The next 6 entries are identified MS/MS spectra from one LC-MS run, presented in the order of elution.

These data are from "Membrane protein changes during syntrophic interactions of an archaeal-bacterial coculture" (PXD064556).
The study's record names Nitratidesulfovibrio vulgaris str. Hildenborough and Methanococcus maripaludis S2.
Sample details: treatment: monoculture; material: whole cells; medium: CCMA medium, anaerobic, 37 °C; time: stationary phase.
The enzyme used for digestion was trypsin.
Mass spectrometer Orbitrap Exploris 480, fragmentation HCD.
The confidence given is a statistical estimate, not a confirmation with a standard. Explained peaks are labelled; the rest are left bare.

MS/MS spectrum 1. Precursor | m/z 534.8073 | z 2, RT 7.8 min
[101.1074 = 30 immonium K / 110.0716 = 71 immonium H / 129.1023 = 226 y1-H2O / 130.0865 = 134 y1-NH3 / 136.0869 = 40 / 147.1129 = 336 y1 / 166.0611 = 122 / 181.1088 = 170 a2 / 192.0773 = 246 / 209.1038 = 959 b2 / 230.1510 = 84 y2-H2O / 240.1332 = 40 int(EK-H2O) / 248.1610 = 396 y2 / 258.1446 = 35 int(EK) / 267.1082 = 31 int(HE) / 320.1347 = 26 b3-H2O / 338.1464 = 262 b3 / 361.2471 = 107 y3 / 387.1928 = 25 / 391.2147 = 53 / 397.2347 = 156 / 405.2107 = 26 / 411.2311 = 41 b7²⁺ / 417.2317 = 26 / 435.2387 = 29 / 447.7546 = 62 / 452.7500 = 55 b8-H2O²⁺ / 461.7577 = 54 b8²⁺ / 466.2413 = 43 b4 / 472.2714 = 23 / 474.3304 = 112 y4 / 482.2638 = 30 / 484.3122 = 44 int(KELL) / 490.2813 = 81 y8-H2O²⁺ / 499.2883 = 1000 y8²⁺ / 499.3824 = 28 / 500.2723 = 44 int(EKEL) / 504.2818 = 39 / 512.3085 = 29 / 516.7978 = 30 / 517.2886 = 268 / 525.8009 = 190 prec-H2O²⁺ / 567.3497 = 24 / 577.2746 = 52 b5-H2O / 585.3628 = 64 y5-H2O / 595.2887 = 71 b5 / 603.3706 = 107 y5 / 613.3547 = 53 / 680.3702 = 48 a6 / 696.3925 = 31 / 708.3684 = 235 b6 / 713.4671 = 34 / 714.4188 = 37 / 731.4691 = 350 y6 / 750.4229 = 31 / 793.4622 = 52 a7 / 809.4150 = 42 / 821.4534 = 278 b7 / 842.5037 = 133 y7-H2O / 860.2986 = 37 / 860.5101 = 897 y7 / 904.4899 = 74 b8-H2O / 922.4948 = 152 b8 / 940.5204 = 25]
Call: AHEKELLTK
Probability: 0.99
Formula: C47H81N13O15; Theoretical neutral mass: 1067.5975 Da; Precursor mass error: +2.4 ppm; Observed mass: 1067.600 Da

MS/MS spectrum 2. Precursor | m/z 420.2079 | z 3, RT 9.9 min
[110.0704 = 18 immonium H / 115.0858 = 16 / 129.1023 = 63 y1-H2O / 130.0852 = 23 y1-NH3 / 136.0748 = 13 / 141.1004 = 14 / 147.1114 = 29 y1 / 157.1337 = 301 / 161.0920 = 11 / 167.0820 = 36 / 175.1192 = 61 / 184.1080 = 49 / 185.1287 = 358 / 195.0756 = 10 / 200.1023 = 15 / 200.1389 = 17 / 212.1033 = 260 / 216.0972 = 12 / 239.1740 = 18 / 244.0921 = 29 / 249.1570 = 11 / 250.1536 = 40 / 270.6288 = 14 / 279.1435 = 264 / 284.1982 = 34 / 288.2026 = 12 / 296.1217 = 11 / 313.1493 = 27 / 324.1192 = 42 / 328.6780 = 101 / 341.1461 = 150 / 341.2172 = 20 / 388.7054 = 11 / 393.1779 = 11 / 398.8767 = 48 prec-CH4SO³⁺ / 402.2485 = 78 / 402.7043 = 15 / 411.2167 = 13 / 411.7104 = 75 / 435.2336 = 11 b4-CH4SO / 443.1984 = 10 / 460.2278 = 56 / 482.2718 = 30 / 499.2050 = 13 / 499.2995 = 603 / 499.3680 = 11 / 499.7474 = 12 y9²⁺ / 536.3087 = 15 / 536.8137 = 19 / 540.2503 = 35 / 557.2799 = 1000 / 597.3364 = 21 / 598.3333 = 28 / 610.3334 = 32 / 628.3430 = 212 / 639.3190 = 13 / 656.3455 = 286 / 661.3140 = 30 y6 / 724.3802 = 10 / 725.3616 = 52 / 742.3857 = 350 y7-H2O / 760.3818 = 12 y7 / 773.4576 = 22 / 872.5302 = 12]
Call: M(+15.99)LTHVDENGVK
Probability: 0.90
Formula: C52H87N15O19S; Theoretical neutral mass: 1257.6023 Da; Precursor mass error: -0.4 ppm; Observed mass: 1257.602 Da
Probably co-isolated: AIVPNNGR, 2+, precursor 420.74. Ions: 175.1192 -> y1, 185.1287 -> b2, 284.1982 -> b3, 460.2278 -> y4, 557.2799 -> y5, 656.3455 -> y6

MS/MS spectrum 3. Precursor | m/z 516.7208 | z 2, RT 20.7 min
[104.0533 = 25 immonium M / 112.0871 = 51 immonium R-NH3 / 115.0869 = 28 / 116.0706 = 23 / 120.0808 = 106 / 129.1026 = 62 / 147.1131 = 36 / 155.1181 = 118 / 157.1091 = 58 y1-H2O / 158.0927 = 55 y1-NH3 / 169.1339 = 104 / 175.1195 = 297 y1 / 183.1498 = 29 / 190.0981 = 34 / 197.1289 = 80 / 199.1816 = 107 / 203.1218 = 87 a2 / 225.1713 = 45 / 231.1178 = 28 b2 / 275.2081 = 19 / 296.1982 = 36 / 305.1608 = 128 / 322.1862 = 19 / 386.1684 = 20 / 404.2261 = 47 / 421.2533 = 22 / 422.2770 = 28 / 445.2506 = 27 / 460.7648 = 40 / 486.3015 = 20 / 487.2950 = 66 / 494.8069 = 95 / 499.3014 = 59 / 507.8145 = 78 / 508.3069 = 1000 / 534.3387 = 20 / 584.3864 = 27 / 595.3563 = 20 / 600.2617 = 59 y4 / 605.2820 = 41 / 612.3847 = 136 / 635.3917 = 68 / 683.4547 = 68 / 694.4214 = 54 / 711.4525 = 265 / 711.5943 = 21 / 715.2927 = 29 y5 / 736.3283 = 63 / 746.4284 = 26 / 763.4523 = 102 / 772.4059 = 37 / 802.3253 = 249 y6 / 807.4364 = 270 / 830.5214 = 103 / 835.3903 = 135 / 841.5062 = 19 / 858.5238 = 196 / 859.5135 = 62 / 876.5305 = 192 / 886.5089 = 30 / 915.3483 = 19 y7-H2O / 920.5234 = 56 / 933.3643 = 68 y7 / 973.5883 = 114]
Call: VMSDMYMR
Probability: 0.99
Formula: C42H69N11O13S3; Theoretical neutral mass: 1031.4238 Da; Precursor mass error: +3.1 ppm; Observed mass: 1031.427 Da
Probably co-isolated: RLQTIVFR, 2+, precursor 516.82. Ions: 322.1862 -> y2, 499.3014 -> b4, 534.3387 -> y4, 612.3847 -> b5, 635.3917 -> y5, 711.4525 -> b6, 763.4523 -> y6, 858.5238 -> b7, 876.5305 -> y7

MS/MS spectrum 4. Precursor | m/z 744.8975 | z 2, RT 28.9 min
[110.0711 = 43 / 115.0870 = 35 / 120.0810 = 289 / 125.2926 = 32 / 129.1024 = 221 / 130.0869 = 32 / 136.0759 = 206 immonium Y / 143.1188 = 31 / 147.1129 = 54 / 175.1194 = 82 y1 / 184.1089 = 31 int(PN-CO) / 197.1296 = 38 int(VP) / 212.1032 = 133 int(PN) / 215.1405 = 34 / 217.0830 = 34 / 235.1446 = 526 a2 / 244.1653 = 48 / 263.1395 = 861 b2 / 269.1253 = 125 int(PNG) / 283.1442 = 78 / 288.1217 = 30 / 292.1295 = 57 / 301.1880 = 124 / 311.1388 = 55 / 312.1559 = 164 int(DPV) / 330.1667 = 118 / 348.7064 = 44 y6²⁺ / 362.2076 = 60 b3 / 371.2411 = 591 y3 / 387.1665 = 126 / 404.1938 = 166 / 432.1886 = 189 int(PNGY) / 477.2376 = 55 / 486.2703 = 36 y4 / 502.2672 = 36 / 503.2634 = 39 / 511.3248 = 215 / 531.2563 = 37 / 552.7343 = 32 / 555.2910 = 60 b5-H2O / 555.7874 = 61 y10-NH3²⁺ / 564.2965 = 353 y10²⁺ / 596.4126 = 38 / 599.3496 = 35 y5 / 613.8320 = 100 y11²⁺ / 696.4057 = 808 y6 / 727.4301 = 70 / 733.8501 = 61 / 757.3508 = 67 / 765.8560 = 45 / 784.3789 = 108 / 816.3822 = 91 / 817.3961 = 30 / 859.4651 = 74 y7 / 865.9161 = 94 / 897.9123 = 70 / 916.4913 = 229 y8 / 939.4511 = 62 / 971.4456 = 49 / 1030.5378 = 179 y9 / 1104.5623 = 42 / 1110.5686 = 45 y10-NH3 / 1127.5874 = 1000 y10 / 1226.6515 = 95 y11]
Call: YVVPNGYPIDPVR
Probability: 0.99
Formula: C70H105N17O19; Theoretical neutral mass: 1487.7773 Da; Precursor mass error: +2.1 ppm; Observed mass: 1487.780 Da

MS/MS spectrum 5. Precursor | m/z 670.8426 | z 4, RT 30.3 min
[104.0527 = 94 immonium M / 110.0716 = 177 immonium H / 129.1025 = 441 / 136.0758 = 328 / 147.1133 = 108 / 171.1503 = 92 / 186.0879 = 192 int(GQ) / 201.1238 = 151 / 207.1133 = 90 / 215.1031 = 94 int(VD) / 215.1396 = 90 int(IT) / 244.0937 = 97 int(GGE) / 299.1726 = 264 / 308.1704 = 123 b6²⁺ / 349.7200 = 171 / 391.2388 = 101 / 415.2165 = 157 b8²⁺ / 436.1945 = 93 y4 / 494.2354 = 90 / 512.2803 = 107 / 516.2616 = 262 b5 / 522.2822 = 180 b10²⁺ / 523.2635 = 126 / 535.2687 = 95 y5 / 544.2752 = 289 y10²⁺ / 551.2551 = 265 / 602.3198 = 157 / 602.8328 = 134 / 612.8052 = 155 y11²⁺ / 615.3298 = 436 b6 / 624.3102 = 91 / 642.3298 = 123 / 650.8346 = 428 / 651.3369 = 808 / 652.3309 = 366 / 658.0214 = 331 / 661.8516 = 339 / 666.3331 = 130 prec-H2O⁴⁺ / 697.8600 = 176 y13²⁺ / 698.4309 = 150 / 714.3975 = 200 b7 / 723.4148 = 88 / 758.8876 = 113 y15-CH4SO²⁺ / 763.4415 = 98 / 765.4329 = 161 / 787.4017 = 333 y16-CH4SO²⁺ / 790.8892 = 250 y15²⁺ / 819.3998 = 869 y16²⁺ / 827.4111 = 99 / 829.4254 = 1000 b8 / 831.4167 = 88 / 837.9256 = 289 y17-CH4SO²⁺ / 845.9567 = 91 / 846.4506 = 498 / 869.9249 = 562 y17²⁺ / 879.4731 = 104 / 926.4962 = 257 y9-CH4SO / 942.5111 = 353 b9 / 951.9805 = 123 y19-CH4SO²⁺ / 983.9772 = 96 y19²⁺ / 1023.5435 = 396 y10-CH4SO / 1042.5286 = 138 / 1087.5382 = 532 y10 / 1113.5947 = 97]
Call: KAGQMVVDITGGEGIHPPNLMVGGM(+15.99)R
Probability: 0.85
Next best: something unlisted 0.15
Formula: C113H190N34O35S3; Theoretical neutral mass: 2679.3295 Da; Precursor mass error: +4.4 ppm; Observed mass: 2679.341 Da

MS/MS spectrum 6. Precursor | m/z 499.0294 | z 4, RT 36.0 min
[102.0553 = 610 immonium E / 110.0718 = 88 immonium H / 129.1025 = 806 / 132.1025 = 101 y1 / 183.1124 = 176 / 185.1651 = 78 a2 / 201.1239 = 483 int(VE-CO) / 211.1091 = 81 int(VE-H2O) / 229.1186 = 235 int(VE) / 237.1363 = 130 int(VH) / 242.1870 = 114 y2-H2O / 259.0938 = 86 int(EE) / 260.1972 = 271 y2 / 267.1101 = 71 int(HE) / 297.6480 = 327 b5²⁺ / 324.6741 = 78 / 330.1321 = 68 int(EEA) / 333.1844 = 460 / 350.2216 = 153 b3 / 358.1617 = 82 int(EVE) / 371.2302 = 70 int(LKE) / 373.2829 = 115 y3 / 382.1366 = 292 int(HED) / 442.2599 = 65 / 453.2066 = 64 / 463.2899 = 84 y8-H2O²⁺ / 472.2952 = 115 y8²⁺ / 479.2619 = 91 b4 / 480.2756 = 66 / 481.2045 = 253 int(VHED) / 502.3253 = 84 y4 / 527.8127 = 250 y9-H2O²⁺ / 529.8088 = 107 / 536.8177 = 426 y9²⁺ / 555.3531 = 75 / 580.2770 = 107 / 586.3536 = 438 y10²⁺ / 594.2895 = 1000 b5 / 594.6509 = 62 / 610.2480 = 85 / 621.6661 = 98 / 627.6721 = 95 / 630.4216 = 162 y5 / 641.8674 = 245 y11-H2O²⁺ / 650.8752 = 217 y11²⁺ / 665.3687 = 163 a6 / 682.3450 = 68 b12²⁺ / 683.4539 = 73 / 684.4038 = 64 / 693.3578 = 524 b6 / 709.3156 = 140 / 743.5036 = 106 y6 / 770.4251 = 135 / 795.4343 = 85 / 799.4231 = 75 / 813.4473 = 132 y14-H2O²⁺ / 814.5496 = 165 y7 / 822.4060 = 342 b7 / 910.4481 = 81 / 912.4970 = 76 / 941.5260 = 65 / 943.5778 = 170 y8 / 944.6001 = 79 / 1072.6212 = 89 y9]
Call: IVHEDVEVEEALKEIKI
Probability: 0.99
Formula: C89H149N21O30; Theoretical neutral mass: 1992.0779 Da; Precursor mass error: +5.3 ppm; Observed mass: 1992.088 Da